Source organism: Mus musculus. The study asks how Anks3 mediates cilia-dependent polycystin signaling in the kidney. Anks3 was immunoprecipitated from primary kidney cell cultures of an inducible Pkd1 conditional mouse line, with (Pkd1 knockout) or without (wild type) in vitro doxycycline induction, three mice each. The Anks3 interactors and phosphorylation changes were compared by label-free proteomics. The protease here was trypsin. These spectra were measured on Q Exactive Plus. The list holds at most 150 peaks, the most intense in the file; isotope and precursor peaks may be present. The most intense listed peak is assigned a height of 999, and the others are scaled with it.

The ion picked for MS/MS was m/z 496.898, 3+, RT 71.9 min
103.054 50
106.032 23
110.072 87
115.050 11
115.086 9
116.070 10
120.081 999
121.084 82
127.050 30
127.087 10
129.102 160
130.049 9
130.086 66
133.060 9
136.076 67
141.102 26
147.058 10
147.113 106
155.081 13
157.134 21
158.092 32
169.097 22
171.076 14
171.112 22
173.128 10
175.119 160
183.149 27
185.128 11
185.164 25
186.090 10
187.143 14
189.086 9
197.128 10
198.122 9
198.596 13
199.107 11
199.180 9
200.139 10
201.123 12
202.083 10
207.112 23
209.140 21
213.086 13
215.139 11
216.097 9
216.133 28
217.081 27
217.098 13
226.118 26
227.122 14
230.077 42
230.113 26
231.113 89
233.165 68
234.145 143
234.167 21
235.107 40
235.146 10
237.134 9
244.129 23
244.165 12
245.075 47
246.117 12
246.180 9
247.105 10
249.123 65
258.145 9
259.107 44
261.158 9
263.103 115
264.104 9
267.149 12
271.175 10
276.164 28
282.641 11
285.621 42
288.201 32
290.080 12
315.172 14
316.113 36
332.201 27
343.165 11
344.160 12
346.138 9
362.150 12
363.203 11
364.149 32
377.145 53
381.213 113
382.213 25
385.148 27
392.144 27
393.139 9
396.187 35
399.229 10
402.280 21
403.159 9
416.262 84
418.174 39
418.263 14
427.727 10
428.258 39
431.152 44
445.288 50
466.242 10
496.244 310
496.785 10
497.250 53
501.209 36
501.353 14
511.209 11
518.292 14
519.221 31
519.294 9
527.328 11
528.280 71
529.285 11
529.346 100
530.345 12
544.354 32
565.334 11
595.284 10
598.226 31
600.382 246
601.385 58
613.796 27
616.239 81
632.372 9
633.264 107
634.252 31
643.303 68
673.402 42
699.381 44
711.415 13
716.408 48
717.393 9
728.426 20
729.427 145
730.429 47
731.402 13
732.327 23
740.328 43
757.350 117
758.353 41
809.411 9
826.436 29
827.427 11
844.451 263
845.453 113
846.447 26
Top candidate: KDC[+71.0371]TNVNDFFSK
How sure: 75%
Could also be: something else, 25%
Neutral mass: 1487.672 Da
Peak annotations: imm. F at 120.081 | imm. F iso1 at 121.084 | y1-H2O at 129.102 | y1-NH3 at 130.086 | y1 at 147.113 | a2 at 216.133 | b2-H2O at 226.118 | y2 at 234.145 | y2 iso1 at 235.146 | b2 at 244.129 | y3-H2O at 363.203 | int. NDF at 377.145 | y3 at 381.213 | y3 iso1 at 382.213 | b3 at 418.174 | b4-H2O at 501.209 | b4 at 519.221 | y4 at 528.280 | y4 iso1 at 529.285 | b5-NH3 at 616.239 | b5 at 633.264 | y5 at 643.303 | b6 at 732.327 | y6-NH3 at 740.328 | y6 at 757.350 | y6 iso1 at 758.353